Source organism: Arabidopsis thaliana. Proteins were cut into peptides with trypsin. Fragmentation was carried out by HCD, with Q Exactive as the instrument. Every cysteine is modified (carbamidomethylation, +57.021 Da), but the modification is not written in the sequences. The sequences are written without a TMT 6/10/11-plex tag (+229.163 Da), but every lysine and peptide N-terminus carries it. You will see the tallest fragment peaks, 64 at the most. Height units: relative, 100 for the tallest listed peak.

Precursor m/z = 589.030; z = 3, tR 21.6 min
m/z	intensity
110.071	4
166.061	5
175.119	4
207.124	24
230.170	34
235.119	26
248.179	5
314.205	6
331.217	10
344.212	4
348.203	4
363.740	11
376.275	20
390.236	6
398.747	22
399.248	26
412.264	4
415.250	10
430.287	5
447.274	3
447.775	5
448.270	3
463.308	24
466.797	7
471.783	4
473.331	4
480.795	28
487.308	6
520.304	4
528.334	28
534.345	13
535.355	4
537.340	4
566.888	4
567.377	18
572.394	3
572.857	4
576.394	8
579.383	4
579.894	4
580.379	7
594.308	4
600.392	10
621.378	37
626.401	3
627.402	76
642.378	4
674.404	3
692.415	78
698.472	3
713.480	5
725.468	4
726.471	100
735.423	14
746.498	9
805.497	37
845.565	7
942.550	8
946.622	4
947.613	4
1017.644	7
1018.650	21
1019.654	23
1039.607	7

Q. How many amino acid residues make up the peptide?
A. A total of 13 residues.

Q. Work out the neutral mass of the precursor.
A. Applying (m/z − 1.00728) × 3 yields 1764.068 Da.

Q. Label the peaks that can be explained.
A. 376.275 = y1; 463.308 = y2; 534.345 = y3; 621.378 = y4; 692.415 = y5; 805.497 = y6; 942.550 = y7; 471.783 = y7++; 1039.607 = y8; 520.304 = y8++; 344.212 = b1; 415.250 = b2; 528.334 = b3; 627.402 = b4; 726.471 = b5; 480.795 = b7++; 537.340 = b8++; 572.857 = b9++; 674.404 = y5-H2O; 698.472 = a5; 207.124 = PH-CO internal; 235.119 = PH internal; 348.203 = PHI internal; 447.274 = VPHI internal; 110.071 = H immonium; 230.170 = cleaved tag

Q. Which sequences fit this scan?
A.
* NAIVVPHIASASK - high, 99%